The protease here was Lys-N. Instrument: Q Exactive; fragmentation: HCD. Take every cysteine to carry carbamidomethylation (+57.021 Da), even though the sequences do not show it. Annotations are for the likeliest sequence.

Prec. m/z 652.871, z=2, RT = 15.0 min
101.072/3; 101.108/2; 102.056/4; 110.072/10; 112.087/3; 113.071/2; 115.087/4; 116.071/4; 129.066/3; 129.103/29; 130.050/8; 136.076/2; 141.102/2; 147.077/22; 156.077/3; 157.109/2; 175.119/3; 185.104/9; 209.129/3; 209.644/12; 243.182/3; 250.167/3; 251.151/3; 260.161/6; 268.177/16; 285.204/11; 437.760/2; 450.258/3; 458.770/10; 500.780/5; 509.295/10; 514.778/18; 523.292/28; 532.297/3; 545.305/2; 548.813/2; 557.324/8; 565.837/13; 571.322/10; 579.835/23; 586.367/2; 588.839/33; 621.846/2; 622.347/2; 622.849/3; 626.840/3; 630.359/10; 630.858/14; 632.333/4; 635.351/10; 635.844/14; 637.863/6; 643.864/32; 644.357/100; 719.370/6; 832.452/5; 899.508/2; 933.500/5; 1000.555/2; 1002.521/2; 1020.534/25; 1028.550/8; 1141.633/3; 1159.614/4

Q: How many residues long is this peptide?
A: 11 residues in total.

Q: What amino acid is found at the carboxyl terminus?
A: It is glutamine (Q).

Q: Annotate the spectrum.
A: 147.077: y1 +Q; 260.161: y2 +I; 545.305: y4 +RE; 632.333: y5 +S; 719.370: y6 +S; 832.452: y7 +I; 933.500: y8 +T; 1020.534: y9 +S; 285.204: b2 +KR; 586.367: b5 +STI; 458.770: b8++ +SSR; 523.292: b9++ +E; 579.835: b10++ +I; 129.066: y1-H2O; 130.050: y1-NH3; 1002.521: y9-H2O; 1159.614: y10-NH3; 268.177: b2-NH3; 899.508: b8-NH3; 450.258: b8-NH3++; 1028.550: b9-NH3; 514.778: b9-NH3++; 1141.633: b10-NH3; 571.322: b10-NH3++; 101.108: a1; 643.864: parent-H2O++; 644.357: parent-NH3++; 101.072: imm. Q; 102.056: imm. E; 112.087: imm. R-NH3

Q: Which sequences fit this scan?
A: {"KRSTISSREIQ": "99%"}

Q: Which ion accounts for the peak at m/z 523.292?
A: The peak at m/z 523.292 is b9++: the first 9 residues (KRSTISSRE), charge 2+.

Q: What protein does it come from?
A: Histone H2B (A0A1I8IDS8), residues 300 to 310; number of other genes with the same peptide: 8.